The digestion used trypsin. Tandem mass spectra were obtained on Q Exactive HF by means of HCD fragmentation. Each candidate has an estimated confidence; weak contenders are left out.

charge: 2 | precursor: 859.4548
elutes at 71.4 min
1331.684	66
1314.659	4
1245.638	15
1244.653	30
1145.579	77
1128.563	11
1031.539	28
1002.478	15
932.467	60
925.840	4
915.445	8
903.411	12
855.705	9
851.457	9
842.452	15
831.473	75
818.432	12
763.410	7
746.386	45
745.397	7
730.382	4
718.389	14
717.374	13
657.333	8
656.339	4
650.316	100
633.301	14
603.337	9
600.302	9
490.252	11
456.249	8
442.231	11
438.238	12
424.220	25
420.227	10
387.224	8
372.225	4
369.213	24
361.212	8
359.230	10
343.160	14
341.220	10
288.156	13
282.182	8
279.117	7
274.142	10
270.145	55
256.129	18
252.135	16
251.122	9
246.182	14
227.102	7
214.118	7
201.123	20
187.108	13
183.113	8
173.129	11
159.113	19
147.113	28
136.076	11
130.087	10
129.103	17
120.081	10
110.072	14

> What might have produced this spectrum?
#1 ISSVSVNVNTNLEDVK (prob. 99%)

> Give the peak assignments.
147.113 -> y1, 246.182 -> y2, 361.212 -> y3, 490.252 -> y4, 603.337 -> y5, 717.374 -> y6, 818.432 -> y7, 932.467 -> y8, 1031.539 -> y9, 1145.579 -> y10, 1244.653 -> y11, 1331.684 -> y12, 201.123 -> b2, 288.156 -> b3, 387.224 -> b4, 129.103 -> y1-18, 130.087 -> y1-17, 915.445 -> y8-17, 1128.563 -> y10-17, 1314.659 -> y12-17, 657.333 -> y12-18^2, 183.113 -> b2-18, 270.145 -> b3-18, 369.213 -> b4-18, 456.249 -> b5-18, 173.129 -> a2, 359.230 -> a4, 159.113 -> int SV-28, 187.108 -> int SV, 214.118 -> int VN, 256.129 -> int SSV-18, 274.142 -> int SSV